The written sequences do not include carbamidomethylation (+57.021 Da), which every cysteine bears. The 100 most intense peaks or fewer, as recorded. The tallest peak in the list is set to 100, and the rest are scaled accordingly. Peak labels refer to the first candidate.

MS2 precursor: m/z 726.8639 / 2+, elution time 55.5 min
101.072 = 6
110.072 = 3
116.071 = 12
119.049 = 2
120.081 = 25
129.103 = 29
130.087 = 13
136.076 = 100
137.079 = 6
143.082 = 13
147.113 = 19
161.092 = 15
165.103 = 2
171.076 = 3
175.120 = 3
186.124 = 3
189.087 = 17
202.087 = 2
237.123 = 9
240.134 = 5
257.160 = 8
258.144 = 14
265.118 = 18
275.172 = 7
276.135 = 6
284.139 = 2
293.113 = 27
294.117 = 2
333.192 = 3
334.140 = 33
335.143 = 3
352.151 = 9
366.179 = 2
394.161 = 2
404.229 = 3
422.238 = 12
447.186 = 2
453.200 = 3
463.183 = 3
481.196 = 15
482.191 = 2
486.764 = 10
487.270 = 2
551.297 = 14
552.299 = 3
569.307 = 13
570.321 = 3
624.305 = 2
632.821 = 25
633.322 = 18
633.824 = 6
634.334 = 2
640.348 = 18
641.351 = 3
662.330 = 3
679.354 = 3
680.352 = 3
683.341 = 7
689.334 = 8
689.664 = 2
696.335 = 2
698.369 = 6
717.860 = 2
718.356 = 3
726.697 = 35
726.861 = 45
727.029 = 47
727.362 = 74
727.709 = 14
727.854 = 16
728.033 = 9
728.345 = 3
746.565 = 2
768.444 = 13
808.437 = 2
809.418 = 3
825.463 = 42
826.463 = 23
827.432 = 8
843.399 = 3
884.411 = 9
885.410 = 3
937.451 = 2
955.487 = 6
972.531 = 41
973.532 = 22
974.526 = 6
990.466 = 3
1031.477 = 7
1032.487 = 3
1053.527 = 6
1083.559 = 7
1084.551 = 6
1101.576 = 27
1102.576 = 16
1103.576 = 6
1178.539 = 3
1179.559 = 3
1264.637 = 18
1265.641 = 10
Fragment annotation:
mz,ion
147.11,y1+
275.17,y2+
422.24,y3+
569.31,y4+
640.35,y5+
768.44,y6+
825.46,y7+
972.53,y8+
486.76,y8++
1101.58,y9+
551.30,y9++
1264.64,y10+
632.82,y10++
683.34,y11++
189.09,b2+
352.15,b3+
481.20,b4+
884.41,b8+
1031.48,b9+
1178.54,b10+
129.10,y1-H2O+
130.09,y1-NH3+
257.16,y2-H2O+
258.14,y2-NH3+
404.23,y3-H2O+
808.44,y7-NH3+
955.49,y8-NH3+
1083.56,y9-H2O+
624.31,y10-NH3++
171.08,b2-H2O+
334.14,b3-H2O+
463.18,b4-H2O+
161.09,a2+
453.20,a4+
717.86,precursor-H2O++
718.36,precursor-NH3++
726.86,precursor++
186.12,GK internal
237.12,TY-CO internal
265.12,TY internal
276.14,FQ internal
293.11,YE internal
333.19,FGK internal
366.18,AFF internal
394.16,TYE internal
101.07,Q immonium
120.08,F immonium
136.08,Y immonium
137.08,Y immonium iso1
294.12,YE internal iso1
335.14,b3-H2O+ iso1
487.27,y8++ iso1
633.32,y10++ iso1
633.82,y10++ iso2
641.35,y5+ iso1
727.36,precursor++ iso1
826.46,y7+ iso1
885.41,b8+ iso1
973.53,y8+ iso1
974.53,y8+ iso2
1032.49,b9+ iso1
1102.58,y9+ iso1
1103.58,y9+ iso2
1265.64,y10+ iso1
Putative IDs:
- STYEFGKAFFQK, probability 0.99
Modifications: none
Chemical formula: C70H97N15O19
Monoisotopic mass: 1451.7085 Da
Precursor error: +3.3 ppm
Bonds covered: 11 of 11
Measured neutral mass: 1451.713 Da

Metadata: Species sampled: Homo sapiens. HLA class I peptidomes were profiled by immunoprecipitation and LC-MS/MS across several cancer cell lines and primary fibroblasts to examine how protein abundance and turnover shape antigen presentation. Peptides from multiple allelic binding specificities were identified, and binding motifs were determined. Sample details: strain: SUP-B15; material: cells; extract: HLA class I bound peptides (immunoprecipitation); method: Q Exactive. Fragmentation | HCD.